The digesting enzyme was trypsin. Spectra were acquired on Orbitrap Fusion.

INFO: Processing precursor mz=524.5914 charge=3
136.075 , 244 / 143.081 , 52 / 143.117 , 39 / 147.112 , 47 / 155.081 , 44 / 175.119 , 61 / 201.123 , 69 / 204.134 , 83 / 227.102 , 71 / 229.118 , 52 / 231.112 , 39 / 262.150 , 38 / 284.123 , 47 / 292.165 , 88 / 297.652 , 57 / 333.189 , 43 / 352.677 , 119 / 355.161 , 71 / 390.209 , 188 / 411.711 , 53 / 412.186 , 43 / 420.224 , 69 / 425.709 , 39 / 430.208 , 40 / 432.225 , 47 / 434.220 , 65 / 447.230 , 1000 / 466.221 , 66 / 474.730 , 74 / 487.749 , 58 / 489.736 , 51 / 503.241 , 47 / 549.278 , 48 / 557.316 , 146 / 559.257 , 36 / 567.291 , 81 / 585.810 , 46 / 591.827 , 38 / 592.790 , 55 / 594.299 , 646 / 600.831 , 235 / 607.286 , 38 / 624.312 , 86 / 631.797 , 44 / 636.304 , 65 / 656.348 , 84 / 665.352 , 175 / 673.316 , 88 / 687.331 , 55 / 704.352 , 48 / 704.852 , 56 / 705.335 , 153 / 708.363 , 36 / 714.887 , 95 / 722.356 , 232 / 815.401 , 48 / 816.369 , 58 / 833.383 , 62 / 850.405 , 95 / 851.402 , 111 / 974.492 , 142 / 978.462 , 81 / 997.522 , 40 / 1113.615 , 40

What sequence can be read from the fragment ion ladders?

The 3+ precursor at m/z 524.5914 corresponds to a neutral mass of 1570.752 Da.

The y series is read from the C-terminus and starts from water plus a proton (19.018):
y1 175.119: +156.101 = R
y2 262.150: +87.031 = S
y3 333.189: +71.039 = A
y4 390.209: +57.020 = G
y5 447.230: +57.021 = G
y6 594.299: +147.069 = F
y7 722.356: +128.057 = Q
y8 851.402: +129.046 = E
From the last y ion to the whole peptide (MH+): 720.36 = a stretch that the mass alone does not identify

b ions read from the N-terminal end; the starting point is a proton (1.007):
b2 292.165: +291.158 = a gap (could be K + Y, in either order)
b3 420.224: +128.059 = Q
b4 567.291: +147.067 = F
b5 624.312: +57.021 = G
b7 850.405: +226.093 = a gap (could be E + P, in either order)
b8 978.462: +128.057 = Q

Joining the ladders at b 624.312 and y 851.402: 97.05 = P

These singly charged ions give only part of the sequence: [gap 291.158]QFGPEQFGGASR.

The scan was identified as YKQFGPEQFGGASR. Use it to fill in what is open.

YK accounts for the 291.158 gap (calc. 291.158).
Total: 1570.753 Da calculated, 1570.752 Da from the precursor.

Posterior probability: 99%
Peak annotations: {"136.075": "imm. Y", "155.081": "internal GP", "175.119": "y(1)+", "227.102": "internal PE", "262.150": "y(2)+", "284.123": "internal GPE", "292.165": "b(2)+", "297.652": "y(6)++", "333.189": "y(3)+", "352.677": "b(6)-NH3++", "355.161": "internal PEQ", "390.209": "y(4)+", "420.224": "b(3)+", "425.709": "b(7)++", "430.208": "y(5)-NH3+", "447.230": "y(5)+", "466.221": "y(9)-NH3++", "474.730": "y(9)++", "489.736": "b(8)++", "503.241": "y(10)++", "549.278": "b(4)-H2O+", "567.291": "b(4)+", "594.299": "y(6)+", "607.286": "b(5)-NH3+", "624.312": "b(5)+", "631.797": "y(12)-H2O++", "704.852": "y(13)++", "705.335": "y(7)-NH3+", "722.356": "y(7)+", "833.383": "b(7)-NH3+", "850.405": "b(7)+", "851.402": "y(8)+", "978.462": "b(8)+"}